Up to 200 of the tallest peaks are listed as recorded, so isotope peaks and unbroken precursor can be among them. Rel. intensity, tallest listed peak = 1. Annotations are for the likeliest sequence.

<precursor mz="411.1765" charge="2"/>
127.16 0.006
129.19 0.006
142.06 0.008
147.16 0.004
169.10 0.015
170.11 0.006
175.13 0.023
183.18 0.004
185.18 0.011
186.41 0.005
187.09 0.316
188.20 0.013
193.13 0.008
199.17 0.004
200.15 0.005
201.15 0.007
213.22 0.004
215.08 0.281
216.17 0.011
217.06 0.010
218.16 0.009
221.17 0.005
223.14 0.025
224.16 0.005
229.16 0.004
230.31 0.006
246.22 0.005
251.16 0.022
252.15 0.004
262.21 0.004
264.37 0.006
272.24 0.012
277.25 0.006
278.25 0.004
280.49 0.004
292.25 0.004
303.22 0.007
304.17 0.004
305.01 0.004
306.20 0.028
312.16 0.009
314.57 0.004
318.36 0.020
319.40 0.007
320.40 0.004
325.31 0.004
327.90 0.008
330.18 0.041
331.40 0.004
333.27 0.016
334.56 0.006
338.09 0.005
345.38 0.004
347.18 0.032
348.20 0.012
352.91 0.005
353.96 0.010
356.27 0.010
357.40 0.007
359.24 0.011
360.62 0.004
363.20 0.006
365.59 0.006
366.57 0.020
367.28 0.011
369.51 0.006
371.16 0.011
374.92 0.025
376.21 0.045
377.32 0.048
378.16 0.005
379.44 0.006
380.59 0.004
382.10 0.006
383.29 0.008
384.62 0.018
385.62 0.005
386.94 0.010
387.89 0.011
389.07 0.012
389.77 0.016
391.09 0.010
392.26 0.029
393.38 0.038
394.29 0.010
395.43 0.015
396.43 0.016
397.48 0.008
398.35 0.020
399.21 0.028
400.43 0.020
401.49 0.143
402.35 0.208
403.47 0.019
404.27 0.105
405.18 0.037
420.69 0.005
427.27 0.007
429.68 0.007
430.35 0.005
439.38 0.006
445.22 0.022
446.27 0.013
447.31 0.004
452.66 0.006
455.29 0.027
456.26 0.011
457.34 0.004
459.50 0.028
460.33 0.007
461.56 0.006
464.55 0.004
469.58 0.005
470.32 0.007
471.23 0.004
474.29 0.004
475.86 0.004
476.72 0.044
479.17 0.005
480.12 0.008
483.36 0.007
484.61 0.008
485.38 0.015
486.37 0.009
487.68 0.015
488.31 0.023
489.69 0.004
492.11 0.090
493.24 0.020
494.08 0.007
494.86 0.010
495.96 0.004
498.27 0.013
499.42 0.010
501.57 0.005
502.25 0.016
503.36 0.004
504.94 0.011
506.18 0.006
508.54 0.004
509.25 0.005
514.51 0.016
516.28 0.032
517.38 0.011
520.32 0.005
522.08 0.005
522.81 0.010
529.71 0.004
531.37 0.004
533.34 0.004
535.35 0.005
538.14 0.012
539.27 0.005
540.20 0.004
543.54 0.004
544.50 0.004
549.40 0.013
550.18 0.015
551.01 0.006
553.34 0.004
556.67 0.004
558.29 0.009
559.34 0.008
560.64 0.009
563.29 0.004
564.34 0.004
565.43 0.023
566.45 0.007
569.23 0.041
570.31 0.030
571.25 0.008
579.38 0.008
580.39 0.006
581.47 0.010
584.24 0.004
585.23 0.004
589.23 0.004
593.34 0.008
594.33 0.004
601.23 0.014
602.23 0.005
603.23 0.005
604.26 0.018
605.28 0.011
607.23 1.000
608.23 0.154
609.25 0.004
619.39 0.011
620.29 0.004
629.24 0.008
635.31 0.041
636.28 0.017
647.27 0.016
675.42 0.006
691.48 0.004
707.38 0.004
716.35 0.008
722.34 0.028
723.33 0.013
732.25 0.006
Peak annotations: y1 +R (175.13), y2 +M (306.20), y3 +A (377.32), y4 +D (492.11), y5 +D (607.23), b2 +DV (215.08), b3 +D (330.18), b4 +D (445.22), b5 +A (516.28), a2 (187.09), prec-H2O++ (402.35), y3 13C (378.16), y4 13C (493.24), b5 13C (517.38), y5 13C (608.23)
Top candidate: DVDDAMR
Estimated confidence: confident, 99%
Formula: C31H52N10O14S
Calculated mass: 820.3385 Da
Bond coverage: 5 of 6
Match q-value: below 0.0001
Measured neutral mass: 820.338 Da
Residues whose order the peaks leave open: D1-V2

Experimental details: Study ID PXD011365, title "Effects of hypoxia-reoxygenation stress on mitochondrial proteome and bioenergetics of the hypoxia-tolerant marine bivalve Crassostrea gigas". The sample material stems from Magallana gigas. Recorded for this sample: material: gill mitochondria; extract: phosphoprotein-enriched mitochondrial proteins. enzyme=trypsin. MS2 resolution: low (0.5 m/z tolerance).